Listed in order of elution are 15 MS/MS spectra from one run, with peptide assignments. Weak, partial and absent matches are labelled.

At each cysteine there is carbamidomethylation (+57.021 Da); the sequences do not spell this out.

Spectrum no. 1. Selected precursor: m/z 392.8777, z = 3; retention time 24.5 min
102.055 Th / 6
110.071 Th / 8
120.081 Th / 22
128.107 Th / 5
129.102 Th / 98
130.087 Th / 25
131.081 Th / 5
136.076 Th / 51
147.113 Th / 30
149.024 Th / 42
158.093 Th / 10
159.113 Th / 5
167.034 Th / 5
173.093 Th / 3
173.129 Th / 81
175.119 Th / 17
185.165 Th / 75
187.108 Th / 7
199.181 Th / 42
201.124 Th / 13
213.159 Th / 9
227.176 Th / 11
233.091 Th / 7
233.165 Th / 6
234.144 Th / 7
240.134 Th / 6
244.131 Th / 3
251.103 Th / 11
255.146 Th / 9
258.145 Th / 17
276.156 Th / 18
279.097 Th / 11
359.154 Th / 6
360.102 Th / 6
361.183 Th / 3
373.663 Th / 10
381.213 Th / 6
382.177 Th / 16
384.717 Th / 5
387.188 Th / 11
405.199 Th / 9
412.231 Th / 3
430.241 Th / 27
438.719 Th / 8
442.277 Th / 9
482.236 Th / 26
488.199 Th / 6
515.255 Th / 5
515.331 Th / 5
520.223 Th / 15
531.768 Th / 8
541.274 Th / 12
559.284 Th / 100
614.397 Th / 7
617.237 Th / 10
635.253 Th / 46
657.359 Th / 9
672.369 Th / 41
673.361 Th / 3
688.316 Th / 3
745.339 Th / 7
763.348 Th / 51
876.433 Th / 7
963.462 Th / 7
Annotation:
147.11 → y1 +K
276.16 → y2 +E
405.20 → y3 +E
520.22 → y4 +D
635.25 → y5 +D
763.35 → y6 +K
382.18 → y6^2
876.43 → y7 +L
438.72 → y7^2
963.46 → y8 +S
482.24 → y8^2
531.77 → y9^2 +V
213.16 → b2 +LV
515.26 → b9^2
129.10 → y1-H2O
130.09 → y1-NH3
258.15 → y2-H2O
387.19 → y3-H2O
617.24 → y5-H2O
745.34 → y6-H2O
373.66 → y6-NH3^2
185.17 → a2
359.15 → int KDD
360.10 → int DDE
488.20 → int KDDE
102.06 → E immonium
Peptide: LVSLKDDEEK as its M+1 isotope, 99%
Elemental formula: C50H86N12O20
Matched intensity: 46%
Bonds covered: 9 of 9
Taxon: Clostridioides difficile

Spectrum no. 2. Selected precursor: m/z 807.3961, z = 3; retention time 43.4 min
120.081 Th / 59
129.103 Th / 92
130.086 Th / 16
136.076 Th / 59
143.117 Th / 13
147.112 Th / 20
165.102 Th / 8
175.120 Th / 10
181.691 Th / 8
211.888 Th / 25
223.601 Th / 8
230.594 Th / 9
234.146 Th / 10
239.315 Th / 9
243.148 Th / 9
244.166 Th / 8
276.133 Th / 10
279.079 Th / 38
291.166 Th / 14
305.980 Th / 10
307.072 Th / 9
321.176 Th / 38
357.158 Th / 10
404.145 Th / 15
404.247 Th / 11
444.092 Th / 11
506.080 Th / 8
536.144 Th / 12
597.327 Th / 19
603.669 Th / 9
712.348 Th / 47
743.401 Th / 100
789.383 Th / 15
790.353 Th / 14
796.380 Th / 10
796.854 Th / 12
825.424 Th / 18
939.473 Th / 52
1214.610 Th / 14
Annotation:
147.11 → y1 +K
234.15 → y2 +S
321.18 → y3 +S
597.33 → y5 +YI
712.35 → y6 +D
825.42 → y7 +I
939.47 → y8 +N
1214.61 → y10 +FQ
129.10 → y1-H2O
130.09 → y1-NH3
276.13 → int FQ
120.08 → F immonium
136.08 → Y immonium
Peptide: KETTKNTDEGTFQNIDYISSK as its M+1 isotope, 90%
Elemental formula: C103H163N27O40
Matched intensity: 53%
Bonds covered: 8 of 20
Taxon: Clostridioides difficile

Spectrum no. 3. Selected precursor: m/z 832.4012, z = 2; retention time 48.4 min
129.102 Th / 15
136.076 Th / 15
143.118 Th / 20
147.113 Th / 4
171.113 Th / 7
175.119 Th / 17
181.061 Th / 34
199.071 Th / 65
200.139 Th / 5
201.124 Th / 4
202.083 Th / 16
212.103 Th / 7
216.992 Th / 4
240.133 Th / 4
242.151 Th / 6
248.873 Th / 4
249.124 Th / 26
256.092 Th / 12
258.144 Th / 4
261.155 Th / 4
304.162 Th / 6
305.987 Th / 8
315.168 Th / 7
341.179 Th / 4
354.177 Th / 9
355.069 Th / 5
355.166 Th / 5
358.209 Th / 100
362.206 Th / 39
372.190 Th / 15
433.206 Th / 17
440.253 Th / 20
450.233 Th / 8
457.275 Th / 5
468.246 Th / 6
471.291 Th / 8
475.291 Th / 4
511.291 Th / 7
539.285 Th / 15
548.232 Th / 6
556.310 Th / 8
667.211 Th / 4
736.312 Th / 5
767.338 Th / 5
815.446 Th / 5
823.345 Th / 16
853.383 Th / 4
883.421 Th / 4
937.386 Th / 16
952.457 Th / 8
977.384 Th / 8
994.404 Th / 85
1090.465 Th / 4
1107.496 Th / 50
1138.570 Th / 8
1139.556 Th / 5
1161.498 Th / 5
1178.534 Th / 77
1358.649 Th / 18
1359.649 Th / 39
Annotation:
175.12 → y1 +R
304.16 → y2 +E
433.21 → y3 +E
548.23 → y4 +D
736.31 → y6 +TS
823.35 → y7 +S
937.39 → y8 +N
994.40 → y9 +G
1107.50 → y10 +L
1178.53 → y11 +A
171.11 → b2 +GL
258.14 → b3 +S
372.19 → b4 +N
556.31 → b6 +IA
1359.65 → b14
977.38 → y9-NH3
1090.47 → y10-NH3
1161.50 → y11-NH3
240.13 → b3-H2O
354.18 → b4-H2O
355.17 → b4-NH3
468.25 → b5-NH3
539.29 → b6-NH3
143.12 → a2
201.12 → int LS
202.08 → int SN
242.15 → int ALG
315.17 → int LSN
Peptide: GLSNIALGNSTSDEER as its M+1 isotope, 99%
Elemental formula: C66H111N21O29
Matched intensity: 51%
Bonds covered: 13 of 15
Taxon: Clostridioides difficile

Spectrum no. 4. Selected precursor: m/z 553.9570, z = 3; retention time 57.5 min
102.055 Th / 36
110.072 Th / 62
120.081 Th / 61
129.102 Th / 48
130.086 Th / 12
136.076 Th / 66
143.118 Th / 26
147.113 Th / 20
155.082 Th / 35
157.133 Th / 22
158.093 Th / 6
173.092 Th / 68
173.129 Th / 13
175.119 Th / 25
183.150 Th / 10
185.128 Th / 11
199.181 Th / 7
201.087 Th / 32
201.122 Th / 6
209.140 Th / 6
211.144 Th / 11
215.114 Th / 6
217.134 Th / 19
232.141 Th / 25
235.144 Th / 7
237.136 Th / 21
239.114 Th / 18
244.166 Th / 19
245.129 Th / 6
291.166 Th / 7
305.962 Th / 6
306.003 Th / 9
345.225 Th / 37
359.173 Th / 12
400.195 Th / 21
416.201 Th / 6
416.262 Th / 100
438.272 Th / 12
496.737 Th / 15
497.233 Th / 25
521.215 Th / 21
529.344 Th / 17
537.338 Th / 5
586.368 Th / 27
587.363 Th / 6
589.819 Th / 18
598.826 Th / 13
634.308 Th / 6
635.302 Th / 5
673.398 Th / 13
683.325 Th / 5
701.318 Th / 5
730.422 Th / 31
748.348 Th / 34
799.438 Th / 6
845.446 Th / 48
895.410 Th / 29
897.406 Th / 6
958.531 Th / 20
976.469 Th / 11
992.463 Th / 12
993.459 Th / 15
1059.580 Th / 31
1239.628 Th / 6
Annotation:
175.12 → y1 +R
232.14 → y2 +G
345.23 → y3 +I
416.26 → y4 +A
529.34 → y5 +L
586.37 → y6 +G
673.40 → y7 +S
730.42 → y8 +G
845.45 → y9 +N[Deamidated]
958.53 → y10 +L
1059.58 → y11 +T
598.83 → y12^2 +H
201.09 → b2 +AE
158.09 → y1-NH3
215.11 → y2-NH3
589.82 → y12-H2O^2
173.09 → a2
157.13 → int LA-CO
185.13 → int LA
209.14 → int VH-CO
237.14 → int VH
239.11 → int HT
400.20 → int YVH
102.06 → E immonium
110.07 → H immonium
136.08 → Y immonium
Peptide: AEYVHTLN[Deamidated]GSGLAIGR as its M+1 isotope, 90%
Elemental formula: C72H115N21O24
Matched intensity: 58%
Bonds covered: 13 of 15
Taxon: Clostridioides difficile

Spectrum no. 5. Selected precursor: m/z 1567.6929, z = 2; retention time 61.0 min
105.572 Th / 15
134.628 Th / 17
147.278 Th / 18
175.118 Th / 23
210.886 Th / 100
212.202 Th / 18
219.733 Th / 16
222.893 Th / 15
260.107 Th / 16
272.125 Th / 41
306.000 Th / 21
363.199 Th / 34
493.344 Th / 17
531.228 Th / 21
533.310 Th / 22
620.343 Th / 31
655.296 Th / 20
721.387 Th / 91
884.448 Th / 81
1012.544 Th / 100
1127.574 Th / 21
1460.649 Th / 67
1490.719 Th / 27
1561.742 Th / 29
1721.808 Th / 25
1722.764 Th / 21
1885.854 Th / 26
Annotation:
175.12 → y1 +R
363.20 → y3 +TS
533.31 → y5 +GI
620.34 → y6 +S
721.39 → y7 +T
884.45 → y8 +Y
1012.54 → y9 +K
1127.57 → y10 +D
1490.72 → y13 +SFE
1561.74 → y14 +A
1721.81 → y15 +C
272.13 → b3 +VDG
531.23 → b5 +MQ
260.11 → int MQ
Peptide: VDGMQATTTENTYCASFEDKYTSGITSR as its M+1 isotope, 85%
Elemental formula: C130H201N35O51S2
Matched intensity: 60%
Bonds covered: 13 of 27
Taxon: Clostridioides difficile

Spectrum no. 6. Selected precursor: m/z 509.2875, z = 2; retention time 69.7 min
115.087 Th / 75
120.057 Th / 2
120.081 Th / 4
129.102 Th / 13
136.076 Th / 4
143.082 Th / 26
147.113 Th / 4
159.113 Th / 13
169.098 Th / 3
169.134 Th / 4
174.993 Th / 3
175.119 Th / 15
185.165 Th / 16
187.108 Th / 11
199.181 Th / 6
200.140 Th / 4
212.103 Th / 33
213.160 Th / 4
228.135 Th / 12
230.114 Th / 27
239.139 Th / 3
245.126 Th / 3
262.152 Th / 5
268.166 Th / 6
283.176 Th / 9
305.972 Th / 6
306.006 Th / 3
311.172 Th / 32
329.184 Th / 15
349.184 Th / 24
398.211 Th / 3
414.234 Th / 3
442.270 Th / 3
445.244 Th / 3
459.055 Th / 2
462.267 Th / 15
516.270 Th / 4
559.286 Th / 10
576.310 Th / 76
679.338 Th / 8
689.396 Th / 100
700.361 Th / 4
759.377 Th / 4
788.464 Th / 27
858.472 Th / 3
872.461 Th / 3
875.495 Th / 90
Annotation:
175.12 → y1 +R
262.15 → y2 +S
349.18 → y3 +S
462.27 → y4 +I
576.31 → y5 +N
689.40 → y6 +I
788.46 → y7 +V
875.50 → y8 +S
143.08 → b1 +[Carbamyl]-V
230.11 → b2 +S
329.18 → b3 +V
442.27 → b4 +I
245.13 → y2-NH3
445.24 → y4-NH3
559.29 → y5-NH3
858.47 → y8-NH3
212.10 → b2-H2O
311.17 → b3-H2O
115.09 → a1
159.11 → int SV-CO
169.10 → int SV-H2O
185.17 → int VI-CO
187.11 → int SV
200.14 → int IN-CO
213.16 → int VI
228.14 → int IN
414.23 → int SVIN
Peptide: [Carbamyl]-VSVINISSR, 85%
Elemental formula: C42H76N14O15
Matched intensity: 87%
Bonds covered: 8 of 8
Taxon: Clostridioides difficile

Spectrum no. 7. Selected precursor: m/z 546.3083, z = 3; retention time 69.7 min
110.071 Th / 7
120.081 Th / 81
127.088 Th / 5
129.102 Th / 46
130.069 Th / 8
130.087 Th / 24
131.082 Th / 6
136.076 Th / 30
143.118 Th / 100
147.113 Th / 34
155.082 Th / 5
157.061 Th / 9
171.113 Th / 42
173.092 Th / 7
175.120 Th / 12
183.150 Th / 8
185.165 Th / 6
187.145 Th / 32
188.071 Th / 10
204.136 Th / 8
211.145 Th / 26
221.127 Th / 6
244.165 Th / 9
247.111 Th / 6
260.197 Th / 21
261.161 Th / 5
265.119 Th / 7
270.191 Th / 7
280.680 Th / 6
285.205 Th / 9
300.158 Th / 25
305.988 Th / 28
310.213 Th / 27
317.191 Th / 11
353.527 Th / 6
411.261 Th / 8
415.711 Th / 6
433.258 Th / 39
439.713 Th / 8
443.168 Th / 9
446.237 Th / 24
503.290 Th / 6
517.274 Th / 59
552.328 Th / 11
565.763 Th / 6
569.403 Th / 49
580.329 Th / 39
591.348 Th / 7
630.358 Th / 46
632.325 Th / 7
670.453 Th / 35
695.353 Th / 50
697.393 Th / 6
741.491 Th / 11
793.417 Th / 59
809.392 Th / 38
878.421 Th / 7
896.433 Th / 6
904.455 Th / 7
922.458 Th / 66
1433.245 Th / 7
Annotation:
147.11 → y1 +K
260.20 → y2 +L
569.40 → y5 +PLV
285.21 → y5^2
670.45 → y6 +T
741.49 → y7 +A
270.19 → b2 +RI
433.26 → b3 +Y
580.33 → b4 +F
695.35 → b5 +N[Deamidated]
809.39 → b6 +N
896.43 → b7 +S
129.10 → y1-H2O
130.09 → y1-NH3
127.09 → b2-NH3^2
878.42 → b7-H2O
439.71 → b7-H2O^2
552.33 → a4
310.21 → int PLV
411.26 → int TPLV
120.08 → F immonium
136.08 → Y immonium
Peptide: RIYFN[Deamidated]NSATPLVLK, 95%
Elemental formula: C76H121N19O21
Matched intensity: 45%
Bonds covered: 10 of 13
Taxon: Clostridioides difficile

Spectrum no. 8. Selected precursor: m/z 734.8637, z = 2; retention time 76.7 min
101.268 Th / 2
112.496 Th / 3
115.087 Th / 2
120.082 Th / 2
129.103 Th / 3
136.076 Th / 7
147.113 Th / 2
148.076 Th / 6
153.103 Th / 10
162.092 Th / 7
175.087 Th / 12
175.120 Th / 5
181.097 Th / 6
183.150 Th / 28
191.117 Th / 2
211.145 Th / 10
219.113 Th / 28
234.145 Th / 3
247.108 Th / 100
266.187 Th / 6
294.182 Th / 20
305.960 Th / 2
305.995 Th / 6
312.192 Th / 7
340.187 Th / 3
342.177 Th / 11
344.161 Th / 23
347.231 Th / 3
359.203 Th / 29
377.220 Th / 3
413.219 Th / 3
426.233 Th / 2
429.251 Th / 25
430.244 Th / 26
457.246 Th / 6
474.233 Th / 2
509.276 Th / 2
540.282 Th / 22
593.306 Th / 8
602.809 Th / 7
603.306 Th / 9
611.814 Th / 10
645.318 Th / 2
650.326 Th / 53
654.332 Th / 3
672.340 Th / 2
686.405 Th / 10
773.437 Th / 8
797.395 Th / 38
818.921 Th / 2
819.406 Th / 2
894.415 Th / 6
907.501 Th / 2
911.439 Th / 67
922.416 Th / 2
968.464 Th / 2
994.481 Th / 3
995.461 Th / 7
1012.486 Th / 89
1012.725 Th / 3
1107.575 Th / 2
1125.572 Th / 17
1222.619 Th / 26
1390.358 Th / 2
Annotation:
175.12 → y1 +R
359.20 → y3 +PS
430.24 → y4 +A
593.31 → y5 +Y
650.33 → y6 +G
797.40 → y7 +F
911.44 → y8 +N
1012.49 → y9 +T
1125.57 → y10 +L
1222.62 → y11 +P
611.81 → y11^2
247.11 → b2 +[Delta:H(2)C(2)]-YG
344.16 → b3 +P
457.25 → b4 +L
672.34 → b6 +TN
819.41 → b7 +F
342.18 → y3-NH3
413.22 → y4-NH3
894.42 → y8-NH3
994.48 → y9-H2O
995.46 → y9-NH3
602.81 → y11-H2O^2
603.31 → y11-NH3^2
540.28 → b5-H2O
654.33 → b6-H2O
162.09 → a1
219.11 → a2
429.25 → a4
183.15 → int PL-CO
211.15 → int PL
294.18 → int PLT-H2O
312.19 → int PLT
426.23 → int PLTN
120.08 → F immonium
136.08 → Y immonium
Peptide: [Delta:H(2)C(2)]-YGPLTNFGYAPSR, 90%
Matched intensity: 86%
Bonds covered: 10 of 12
Taxon: Clostridioides difficile

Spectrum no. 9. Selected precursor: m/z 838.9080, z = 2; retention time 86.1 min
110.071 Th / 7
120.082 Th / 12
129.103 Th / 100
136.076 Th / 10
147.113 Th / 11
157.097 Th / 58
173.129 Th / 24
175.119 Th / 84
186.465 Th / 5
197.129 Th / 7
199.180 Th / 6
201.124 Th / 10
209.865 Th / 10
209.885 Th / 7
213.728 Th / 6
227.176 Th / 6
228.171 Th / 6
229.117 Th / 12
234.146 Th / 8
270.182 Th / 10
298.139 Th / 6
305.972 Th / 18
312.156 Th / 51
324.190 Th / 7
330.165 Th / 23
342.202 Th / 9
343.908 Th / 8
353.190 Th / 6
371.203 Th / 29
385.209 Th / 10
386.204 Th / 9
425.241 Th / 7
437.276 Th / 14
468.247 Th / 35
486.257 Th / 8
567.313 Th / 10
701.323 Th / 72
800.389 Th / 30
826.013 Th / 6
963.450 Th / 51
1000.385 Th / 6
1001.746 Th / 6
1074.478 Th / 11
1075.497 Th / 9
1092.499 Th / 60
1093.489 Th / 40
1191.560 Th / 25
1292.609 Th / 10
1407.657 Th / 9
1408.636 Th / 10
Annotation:
147.11 → y1 +K
234.15 → y2 +S
371.20 → y3 +H
701.32 → y6 +SNE
800.39 → y7 +V
963.45 → y8 +Y
1092.50 → y9 +E
1191.56 → y10 +V
1292.61 → y11 +T
1407.66 → y12 +D
157.10 → b1 +[Carbamyl]-I
270.18 → b2 +L
385.21 → b3 +D
486.26 → b4 +T
353.19 → y3-H2O
1074.48 → y9-H2O
468.25 → b4-H2O
567.31 → b5-H2O
129.10 → a1
173.13 → int TV-CO
201.12 → int TV
229.12 → int LD
312.16 → int LDT-H2O
330.17 → int LDT
110.07 → H immonium
136.08 → Y immonium
Peptide: [Carbamyl]-ILDTVEYVSNEHSK, 90%
Elemental formula: C72H113N19O27
Matched intensity: 70%
Bonds covered: 11 of 13
Taxon: Clostridioides difficile

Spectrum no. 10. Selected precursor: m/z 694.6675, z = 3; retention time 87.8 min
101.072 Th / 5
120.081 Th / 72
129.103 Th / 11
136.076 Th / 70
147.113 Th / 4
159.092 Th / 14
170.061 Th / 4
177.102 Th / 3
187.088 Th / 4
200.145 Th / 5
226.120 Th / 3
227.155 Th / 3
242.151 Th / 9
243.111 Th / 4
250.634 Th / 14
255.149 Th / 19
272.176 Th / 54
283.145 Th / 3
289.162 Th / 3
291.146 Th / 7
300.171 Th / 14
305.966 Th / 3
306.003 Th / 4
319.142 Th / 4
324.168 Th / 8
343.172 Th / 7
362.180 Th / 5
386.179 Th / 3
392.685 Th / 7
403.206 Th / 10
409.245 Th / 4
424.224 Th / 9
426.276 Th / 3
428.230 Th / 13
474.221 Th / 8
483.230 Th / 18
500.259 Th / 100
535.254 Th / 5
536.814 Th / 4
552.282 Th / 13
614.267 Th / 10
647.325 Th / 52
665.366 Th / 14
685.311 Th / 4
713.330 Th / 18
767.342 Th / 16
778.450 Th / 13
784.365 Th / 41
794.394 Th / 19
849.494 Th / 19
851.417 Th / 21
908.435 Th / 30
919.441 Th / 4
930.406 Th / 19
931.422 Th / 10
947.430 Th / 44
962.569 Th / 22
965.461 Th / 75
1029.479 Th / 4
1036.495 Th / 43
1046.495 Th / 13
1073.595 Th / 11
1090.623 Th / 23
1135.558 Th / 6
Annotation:
289.16 → y3 +GGR
403.21 → y4 +N
500.26 → y5 +P
250.63 → y5^2
647.33 → y6 +F
324.17 → y6^2
794.39 → y7 +F
851.42 → y8 +G
908.44 → y9 +G
965.46 → y10 +G
483.23 → y10^2
1036.50 → y11 +A
1135.56 → y12 +V
614.27 → b5
713.33 → b6 +V
784.37 → b7 +A
392.69 → b7^2
947.43 → b8 +Y
474.22 → b8^2
1046.50 → b9 +V
386.18 → y4-NH3
767.34 → b7-NH3
930.41 → b8-NH3
1029.48 → b9-NH3
919.44 → a8
226.12 → int KN[Ammonia-loss]
243.11 → int AGGG
319.14 → int GGGF
120.08 → F immonium
136.08 → Y immonium
Peptide: CLDKN[Ammonia-loss]VAYVAGGGFFPNGGR, 70%

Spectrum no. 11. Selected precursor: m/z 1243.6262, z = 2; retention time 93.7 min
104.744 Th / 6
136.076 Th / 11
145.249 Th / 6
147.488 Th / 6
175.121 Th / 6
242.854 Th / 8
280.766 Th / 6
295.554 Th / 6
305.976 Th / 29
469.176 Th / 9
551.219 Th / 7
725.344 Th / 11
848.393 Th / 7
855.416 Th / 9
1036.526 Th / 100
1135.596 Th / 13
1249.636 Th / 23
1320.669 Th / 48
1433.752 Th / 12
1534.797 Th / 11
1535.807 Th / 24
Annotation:
175.12 → y1 +R
725.34 → y6
1036.53 → y9 +PTI
1135.60 → y10 +V
1249.64 → y11 +N
1320.67 → y12 +A
1433.75 → y13 +I
1534.80 → y14 +T
136.08 → Y immonium
1535.81 → y14 M+1
Peptide: LGGSSDASYLTIANVPTICSFGVR as its M+1 isotope, 90%
Elemental formula: C108H173N29O36S
Matched intensity: 73%
Bonds covered: 8 of 23
Taxon: Clostridioides difficile

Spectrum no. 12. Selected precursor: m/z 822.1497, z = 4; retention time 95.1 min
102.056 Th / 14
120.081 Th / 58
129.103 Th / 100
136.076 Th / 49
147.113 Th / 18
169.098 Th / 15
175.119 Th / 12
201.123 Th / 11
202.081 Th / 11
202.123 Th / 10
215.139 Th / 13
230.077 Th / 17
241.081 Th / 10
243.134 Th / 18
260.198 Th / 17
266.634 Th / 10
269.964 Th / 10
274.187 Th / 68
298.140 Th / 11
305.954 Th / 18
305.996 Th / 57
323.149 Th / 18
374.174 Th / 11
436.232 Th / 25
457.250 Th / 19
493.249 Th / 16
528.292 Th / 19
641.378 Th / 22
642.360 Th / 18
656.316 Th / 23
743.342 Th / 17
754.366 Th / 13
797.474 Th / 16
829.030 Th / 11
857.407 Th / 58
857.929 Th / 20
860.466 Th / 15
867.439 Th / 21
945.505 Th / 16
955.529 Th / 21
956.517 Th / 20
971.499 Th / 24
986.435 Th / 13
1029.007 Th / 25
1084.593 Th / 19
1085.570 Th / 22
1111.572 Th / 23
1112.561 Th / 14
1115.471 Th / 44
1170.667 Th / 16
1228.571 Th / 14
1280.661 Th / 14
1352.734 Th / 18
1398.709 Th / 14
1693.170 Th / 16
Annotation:
147.11 → y1 +K
260.20 → y2 +L
642.36 → y10^2
1398.71 → y11 +D
323.15 → b4
436.23 → b5 +L
493.25 → b6 +G
656.32 → b7 +Y
743.34 → b8 +S
857.41 → b9 +N
986.44 → b10 +E
1115.47 → b11 +E
1228.57 → b12 +L
129.10 → y1-H2O
860.47 → y7-NH3
102.06 → E immonium
120.08 → F immonium
136.08 → Y immonium
Peptide: AGGHLGYSNEELDNIDSIDYDKEFVEILK as its M+2 isotope, 50%; else AGGHLGYSNEELDN[Deamidated]IDSIDYDKEFVEILK as its M+1 isotope, 35%
Deamidation and a 13C precursor both add about 1 Da.
Taxon: Clostridioides difficile

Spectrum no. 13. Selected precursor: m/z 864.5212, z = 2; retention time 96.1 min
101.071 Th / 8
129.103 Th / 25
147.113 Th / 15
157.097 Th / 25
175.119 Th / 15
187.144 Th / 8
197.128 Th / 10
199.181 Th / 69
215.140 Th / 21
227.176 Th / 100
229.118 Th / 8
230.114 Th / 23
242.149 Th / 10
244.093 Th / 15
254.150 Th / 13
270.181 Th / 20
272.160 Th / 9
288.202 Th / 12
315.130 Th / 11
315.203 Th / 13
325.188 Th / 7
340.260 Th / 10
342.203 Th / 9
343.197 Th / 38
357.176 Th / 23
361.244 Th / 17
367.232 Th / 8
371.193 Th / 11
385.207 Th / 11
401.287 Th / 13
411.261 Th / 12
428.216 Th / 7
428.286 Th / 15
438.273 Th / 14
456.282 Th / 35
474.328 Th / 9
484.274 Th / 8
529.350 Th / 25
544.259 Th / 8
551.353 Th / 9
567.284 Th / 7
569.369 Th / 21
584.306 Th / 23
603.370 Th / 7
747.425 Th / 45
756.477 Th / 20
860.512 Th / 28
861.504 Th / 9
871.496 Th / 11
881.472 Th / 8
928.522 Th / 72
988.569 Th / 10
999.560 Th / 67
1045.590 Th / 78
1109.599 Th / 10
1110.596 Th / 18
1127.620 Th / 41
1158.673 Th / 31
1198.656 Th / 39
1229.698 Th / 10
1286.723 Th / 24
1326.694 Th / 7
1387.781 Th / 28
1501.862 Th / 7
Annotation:
147.11 → y1 +K
361.24 → y3 +TI
474.33 → y4 +L
603.37 → y5 +E
747.43 → y7 +GS
860.51 → y8 +I
988.57 → y9 +Q
1045.59 → y10 +G
1158.67 → y11 +L
1229.70 → y12 +A
1286.72 → y13 +G
1387.78 → y14 +T
227.18 → b2 +IL
340.26 → b3 +I
569.37 → b6 +TGA
129.10 → y1-H2O
551.35 → b6-H2O
199.18 → a2
230.11 → int TGA
242.15 → int GAL
254.15 → int ITG-H2O
272.16 → int ITG
343.20 → int ITGA
101.07 → Q immonium
Peptide: ILITGALGQIGSELTIK as its M+1 isotope, 99%
Elemental formula: C78H139N19O24
Matched intensity: 48%
Bonds covered: 13 of 16
Taxon: Clostridioides difficile

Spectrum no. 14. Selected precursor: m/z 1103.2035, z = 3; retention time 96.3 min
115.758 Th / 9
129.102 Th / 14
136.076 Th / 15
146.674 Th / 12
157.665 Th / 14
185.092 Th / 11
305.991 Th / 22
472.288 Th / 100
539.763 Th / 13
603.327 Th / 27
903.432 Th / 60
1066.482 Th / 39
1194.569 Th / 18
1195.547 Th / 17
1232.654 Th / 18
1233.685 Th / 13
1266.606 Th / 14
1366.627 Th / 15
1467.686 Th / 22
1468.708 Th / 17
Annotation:
472.29 → y4
603.33 → y5 +M
903.43 → y8 +GNE
1066.48 → y9 +Y
1194.57 → y10 +Q
1366.63 → y12 +TA
1467.69 → y13 +T
1232.65 → b11
136.08 → Y immonium
Peptide: VTVSLFHTAIYGMGTM[Oxidation]ITTAQYGNEMPLSR as its M+2 isotope, 45%; else VTVSLFHTAIYGM[Oxidation]GTMITTAQYGNEMPLSR as its M+2 isotope, 45%
The doubt is over which residue is modified.
Taxon: Clostridioides difficile

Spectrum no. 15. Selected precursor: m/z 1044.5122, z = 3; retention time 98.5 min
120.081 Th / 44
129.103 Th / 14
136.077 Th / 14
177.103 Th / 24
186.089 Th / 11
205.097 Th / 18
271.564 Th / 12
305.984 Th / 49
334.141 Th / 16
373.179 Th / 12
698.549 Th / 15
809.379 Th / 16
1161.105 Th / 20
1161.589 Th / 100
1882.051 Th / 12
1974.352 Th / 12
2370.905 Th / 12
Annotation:
1161.59 → y24^2
205.10 → b2 +GF
334.14 → b3 +E
809.38 → b8
129.10 → y1-H2O
177.10 → a2
186.09 → int GGA
120.08 → F immonium
136.08 → Y immonium
Peptide: GFEFASGIPGTLGGALAMN[Deamidated]AGAYGGEMKDIVK as its M+1 isotope, 60%

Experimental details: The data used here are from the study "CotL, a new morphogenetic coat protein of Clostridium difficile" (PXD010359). Organism of origin: Clostridioides difficile 630. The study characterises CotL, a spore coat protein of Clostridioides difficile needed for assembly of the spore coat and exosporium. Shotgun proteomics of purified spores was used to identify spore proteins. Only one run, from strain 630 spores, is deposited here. Recorded for this sample: strain: 630; material: spores; extract: total spore proteins, urea 8 M. Protease: trypsin. Precursors were fragmented using HCD; instrument: Q Exactive HF.